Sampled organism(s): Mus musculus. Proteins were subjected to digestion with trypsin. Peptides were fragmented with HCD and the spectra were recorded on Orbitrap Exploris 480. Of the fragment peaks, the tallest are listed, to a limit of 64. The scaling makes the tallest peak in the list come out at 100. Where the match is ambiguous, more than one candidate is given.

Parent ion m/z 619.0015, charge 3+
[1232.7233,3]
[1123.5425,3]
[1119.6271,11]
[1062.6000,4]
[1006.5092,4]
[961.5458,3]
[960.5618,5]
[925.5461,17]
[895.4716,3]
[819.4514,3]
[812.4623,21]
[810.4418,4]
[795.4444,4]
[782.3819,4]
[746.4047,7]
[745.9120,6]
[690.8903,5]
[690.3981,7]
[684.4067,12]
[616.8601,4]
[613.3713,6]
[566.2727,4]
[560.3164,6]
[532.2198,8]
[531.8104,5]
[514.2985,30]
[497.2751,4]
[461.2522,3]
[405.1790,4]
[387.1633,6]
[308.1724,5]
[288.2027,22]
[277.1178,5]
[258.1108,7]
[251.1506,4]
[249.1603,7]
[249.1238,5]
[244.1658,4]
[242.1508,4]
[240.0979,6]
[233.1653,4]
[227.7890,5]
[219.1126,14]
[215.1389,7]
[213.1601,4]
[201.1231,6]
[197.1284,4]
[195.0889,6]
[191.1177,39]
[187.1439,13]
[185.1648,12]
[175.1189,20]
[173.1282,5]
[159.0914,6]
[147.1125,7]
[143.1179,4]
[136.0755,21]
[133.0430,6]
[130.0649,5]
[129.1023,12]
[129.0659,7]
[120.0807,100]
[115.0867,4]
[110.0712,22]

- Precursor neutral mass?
  The neutral mass is 1853.983 Da, from (m/z − 1.00728) × 3.

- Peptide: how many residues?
  The peptide is 16 residues long.

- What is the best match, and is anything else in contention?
  AFEQFLGHLQAVPELR (confidence 99%)

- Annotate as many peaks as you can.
  110.0712 imm(H)
120.0807 imm(F)
175.1189 y1
191.1177 a2
195.0889 int GH
197.1284 int VP
219.1126 b2
240.0979 int EQ-H2O
242.1508 int LQ
249.1238 int FE-CO
251.1506 int HL
258.1108 int EQ
277.1178 int FE
288.2027 y2
308.1724 int LGH
387.1633 int FEQ-H2O
405.1790 int FEQ
497.2751 y4-NH3
514.2985 y4
531.8104 y9++
560.3164 y10++
613.3713 y5
616.8601 y11++
684.4067 y6
690.3981 y12++
745.9120 y13-NH3++
812.4623 y7
925.5461 y8
1062.6000 y9
1119.6271 y10

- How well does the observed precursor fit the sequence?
  Theoretical m/z 619.0002; mass error +2.1 ppm.

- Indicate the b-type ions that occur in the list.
  b2.